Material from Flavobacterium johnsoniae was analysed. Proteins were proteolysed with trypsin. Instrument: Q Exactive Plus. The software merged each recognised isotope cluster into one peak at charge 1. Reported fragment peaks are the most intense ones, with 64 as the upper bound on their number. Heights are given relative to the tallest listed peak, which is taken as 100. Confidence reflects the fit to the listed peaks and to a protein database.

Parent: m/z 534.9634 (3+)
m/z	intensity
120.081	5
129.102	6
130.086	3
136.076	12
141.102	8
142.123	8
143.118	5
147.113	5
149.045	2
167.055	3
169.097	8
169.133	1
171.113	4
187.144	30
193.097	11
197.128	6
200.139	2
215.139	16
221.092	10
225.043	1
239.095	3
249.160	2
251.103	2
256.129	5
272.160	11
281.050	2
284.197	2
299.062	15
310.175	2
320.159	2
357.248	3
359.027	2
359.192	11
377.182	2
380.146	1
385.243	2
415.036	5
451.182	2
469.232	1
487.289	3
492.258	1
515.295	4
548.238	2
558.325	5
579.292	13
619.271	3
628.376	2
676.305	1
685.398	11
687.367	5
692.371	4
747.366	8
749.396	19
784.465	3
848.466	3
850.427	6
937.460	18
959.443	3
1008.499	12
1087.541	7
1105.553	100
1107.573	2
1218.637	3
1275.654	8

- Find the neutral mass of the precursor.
  (m/z − 1.00728) × 3 = 1601.868 Da.

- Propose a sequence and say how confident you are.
  1) ITIGLPASYEAKPDK (prob. 99%)

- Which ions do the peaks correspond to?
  [(129.102, "y1-H2O"), (130.086, "y1-NH3"), (136.076, "imm(Y)"), (141.102, "internal-PA-CO"), (143.118, "internal-IG-CO"), (147.113, "y1"), (169.097, "internal-PA"), (171.113, "internal-IG"), (187.144, "a2"), (197.128, "b2-H2O"), (200.139, "internal-AK"), (215.139, "b2"), (251.103, "internal-SY"), (256.129, "internal-PAS"), (272.160, "internal-TIG"), (284.197, "internal-IGL"), (357.248, "a4"), (359.192, "y3"), (380.146, "internal-SYE"), (385.243, "b4"), (451.182, "internal-ASYE"), (469.232, "y8++"), (487.289, "y4"), (548.238, "internal-PASYE"), (558.325, "y5"), (619.271, "internal-PASYEA"), (687.367, "y6"), (850.427, "y7"), (937.460, "y8"), (1008.499, "y9"), (1087.541, "y10-H2O"), (1105.553, "y10"), (1218.637, "y11"), (1275.654, "y12")]